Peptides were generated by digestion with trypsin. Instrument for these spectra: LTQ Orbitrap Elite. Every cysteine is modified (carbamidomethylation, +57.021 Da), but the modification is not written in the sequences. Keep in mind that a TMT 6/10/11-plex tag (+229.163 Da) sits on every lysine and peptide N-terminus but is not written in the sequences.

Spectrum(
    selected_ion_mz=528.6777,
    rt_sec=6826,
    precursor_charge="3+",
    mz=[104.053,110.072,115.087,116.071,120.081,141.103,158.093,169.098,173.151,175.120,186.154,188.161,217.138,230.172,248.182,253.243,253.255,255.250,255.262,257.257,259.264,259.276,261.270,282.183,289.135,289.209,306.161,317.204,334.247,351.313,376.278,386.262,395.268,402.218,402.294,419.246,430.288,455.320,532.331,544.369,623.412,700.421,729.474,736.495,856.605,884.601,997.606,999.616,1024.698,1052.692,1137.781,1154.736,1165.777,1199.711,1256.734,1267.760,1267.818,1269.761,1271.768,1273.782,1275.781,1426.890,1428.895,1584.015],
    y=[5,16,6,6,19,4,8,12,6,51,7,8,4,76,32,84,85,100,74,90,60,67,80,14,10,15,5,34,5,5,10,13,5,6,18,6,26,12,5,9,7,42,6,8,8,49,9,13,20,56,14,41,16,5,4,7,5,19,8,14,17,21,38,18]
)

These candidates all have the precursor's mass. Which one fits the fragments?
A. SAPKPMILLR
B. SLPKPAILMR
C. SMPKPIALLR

Answer: B (SLPKPAILMR).

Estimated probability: 99%
Assigned peaks: {"175.120": "y1", "306.161": "y2", "419.246": "y3", "532.331": "y4", "700.421": "y6", "1154.736": "y8", "1267.818": "y9", "317.204": "b1", "430.288": "b2", "884.601": "b4", "1052.692": "b6", "1165.777": "b7", "158.093": "y1-NH3", "289.135": "y2-NH3", "402.218": "y3-NH3", "289.209": "a1", "402.294": "a2", "856.605": "a4", "1024.698": "a6", "1137.781": "a7", "1584.015": "precursor", "282.183": "PAI internal", "395.268": "PAIL internal", "623.412": "PKPA internal", "736.495": "PKPAI internal", "104.053": "imm M", "230.172": "intact tag"}